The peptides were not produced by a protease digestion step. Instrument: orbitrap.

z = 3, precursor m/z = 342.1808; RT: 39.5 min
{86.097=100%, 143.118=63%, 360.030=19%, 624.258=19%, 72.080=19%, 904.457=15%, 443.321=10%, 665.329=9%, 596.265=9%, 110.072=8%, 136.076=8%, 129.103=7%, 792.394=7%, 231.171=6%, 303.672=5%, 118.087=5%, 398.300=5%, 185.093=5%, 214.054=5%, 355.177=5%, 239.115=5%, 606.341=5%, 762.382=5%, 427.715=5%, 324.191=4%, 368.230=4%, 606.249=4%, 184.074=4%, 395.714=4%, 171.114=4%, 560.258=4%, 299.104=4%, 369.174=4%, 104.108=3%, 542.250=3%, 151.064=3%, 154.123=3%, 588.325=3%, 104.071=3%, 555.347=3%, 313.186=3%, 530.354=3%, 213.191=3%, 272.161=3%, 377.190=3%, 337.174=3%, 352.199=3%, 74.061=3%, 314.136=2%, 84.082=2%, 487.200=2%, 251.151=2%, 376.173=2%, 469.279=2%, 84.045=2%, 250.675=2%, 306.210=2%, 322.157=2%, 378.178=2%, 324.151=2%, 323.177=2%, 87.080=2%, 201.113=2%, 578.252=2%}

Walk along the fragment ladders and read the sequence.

Precursor: m/z 342.1808; charge: 3+; neutral mass: 1023.521 Da.

Starting from water plus a proton (19.018), the y series reads from the C-terminus:
y1 118.087: +99.069 = V
y2 231.171: +113.084 = L/I
y3 368.230: +137.059 = H
y4 469.279: +101.049 = T
y5 606.341: +137.062 = H
Last y ion to whole peptide (MH+): 418.19 = an unassigned stretch

The b ladder begins at 1.007 (a proton) and is read from the N-terminus:
b2 171.114: +170.107 = a gap consistent with A + V, or G + L/I
b3 272.161: +101.047 = T

The complement of y 606.341 lies 147.03 from b 272.161: M(+15.99)

These singly charged ions give only part of the sequence: [gap 170.107]TM[Oxidation]HTHLV. L stands for leucine or isoleucine, which have the same mass.

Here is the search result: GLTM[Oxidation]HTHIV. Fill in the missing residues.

- GL: calculated 170.106, observed 170.107
Its calculated mass is 1023.517 Da, and the precursor gives 1023.521.

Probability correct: 99%
What each peak is: Imm-V (72.080) | Imm-T (74.061) | Imm-L/I (86.097) | Imm-H (110.072) | y1 (118.087) | a2 (143.118) | b2 (171.114) | y2 (231.171) | int. HT (239.115) | int. HI (251.151) | b3 (272.161) | y5++ (303.672) | int. THI (352.199) | y3 (368.230) | int. HTH (376.173) | y6++ (377.190) | y7-CH4SO++ (395.714) | y7++ (427.715) | y4 (469.279) | int. TM[Oxidation]HT (487.200) | y5-H2O (588.325) | y5 (606.341)